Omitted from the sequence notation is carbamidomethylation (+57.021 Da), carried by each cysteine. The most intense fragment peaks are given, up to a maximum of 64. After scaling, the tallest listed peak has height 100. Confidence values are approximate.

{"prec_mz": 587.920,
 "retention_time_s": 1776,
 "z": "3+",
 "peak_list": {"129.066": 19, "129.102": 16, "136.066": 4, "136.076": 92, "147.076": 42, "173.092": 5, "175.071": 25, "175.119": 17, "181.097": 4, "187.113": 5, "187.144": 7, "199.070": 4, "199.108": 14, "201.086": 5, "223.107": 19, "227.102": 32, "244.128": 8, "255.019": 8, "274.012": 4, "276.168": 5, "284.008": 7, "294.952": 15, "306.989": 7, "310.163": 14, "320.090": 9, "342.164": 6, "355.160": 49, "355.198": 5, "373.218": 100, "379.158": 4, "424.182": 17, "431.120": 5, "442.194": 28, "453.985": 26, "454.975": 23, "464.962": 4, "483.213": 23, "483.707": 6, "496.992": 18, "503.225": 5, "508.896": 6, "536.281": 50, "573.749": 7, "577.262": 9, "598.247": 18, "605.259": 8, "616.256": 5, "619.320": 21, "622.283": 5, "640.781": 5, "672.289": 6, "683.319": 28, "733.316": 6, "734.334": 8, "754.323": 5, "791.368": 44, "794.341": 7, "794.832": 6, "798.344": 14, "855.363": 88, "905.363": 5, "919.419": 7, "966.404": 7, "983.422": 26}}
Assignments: 136.076 is imm. Y; 147.076 is a2; 175.071 is b2; 175.119 is y1; 181.097 is int. PT-H2O; 187.113 is y3++; 199.108 is int. PT; 227.102 is int. PE; 244.128 is a3; 276.168 is y2; 310.163 is y5-CH4SO++; 320.090 is int. GDM(+15.99); 342.164 is y5++; 355.160 is int. PEQ; 373.218 is y3; 379.158 is int. QSY; 442.194 is int. SPEQ; 483.213 is y8-H2O++; 483.707 is y8-NH3++; 536.281 is y4; 573.749 is y9++; 598.247 is b6-H2O; 605.259 is int. PEQSY; 616.256 is b6; 619.320 is y5-CH4SO; 672.289 is y11-H2O++; 683.319 is y5; 733.316 is int. PEQSYQ; 791.368 is y7-CH4SO; 794.341 is y13++; 798.344 is y6; 855.363 is y7; 966.404 is y8-NH3; 983.422 is y8
Best match: SSPEQSYQGDM(+15.99)YPTR
Est. probability: 90%
Lower-ranked matches: none found
PTMs: oxidation on M11
Molecular formula: C73H108N20O29S
Bond coverage: 10 of 14
Residues whose order the peaks leave open: P3-S6

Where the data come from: Biological source: Homo sapiens. Proteins were proteolysed with trypsin. The fragments were produced by HCD.